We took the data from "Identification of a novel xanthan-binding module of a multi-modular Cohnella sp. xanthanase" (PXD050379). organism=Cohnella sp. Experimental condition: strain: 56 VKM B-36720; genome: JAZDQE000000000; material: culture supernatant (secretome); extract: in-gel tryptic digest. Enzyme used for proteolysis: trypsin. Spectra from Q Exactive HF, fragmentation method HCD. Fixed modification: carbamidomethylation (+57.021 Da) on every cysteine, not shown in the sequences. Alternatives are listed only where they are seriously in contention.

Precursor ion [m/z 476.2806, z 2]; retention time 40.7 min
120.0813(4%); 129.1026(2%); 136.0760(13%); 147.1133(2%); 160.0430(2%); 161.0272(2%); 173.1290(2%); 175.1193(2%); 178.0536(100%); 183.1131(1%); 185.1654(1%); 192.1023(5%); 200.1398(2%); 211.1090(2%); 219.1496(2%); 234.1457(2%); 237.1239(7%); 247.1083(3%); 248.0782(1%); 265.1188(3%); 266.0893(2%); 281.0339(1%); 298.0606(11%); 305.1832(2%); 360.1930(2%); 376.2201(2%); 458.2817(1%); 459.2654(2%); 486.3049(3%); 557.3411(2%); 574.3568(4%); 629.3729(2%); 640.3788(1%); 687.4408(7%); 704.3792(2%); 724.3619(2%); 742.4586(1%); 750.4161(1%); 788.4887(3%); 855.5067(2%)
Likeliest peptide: YTLVVAASK
Match confidence: 0.99
Also possible: -
PTMs: none; Formula: C44H74N10O13; Calculated mass: 950.5437 Da; Explained intensity: 26%; Bond coverage: 7 of 8; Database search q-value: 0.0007
Peak assignments:
ion	m/z
Imm-Y	136.0760
y7	687.4408
a2	237.1239
y6	574.3568
b2	265.1188
b2-H2O	247.1083
y8	788.4887
y4	376.2201
y1-H2O	129.1026
y1	147.1133
b4-H2O	459.2654
b6-H2O	629.3729
y3	305.1832
y2	234.1457
b3-H2O	360.1930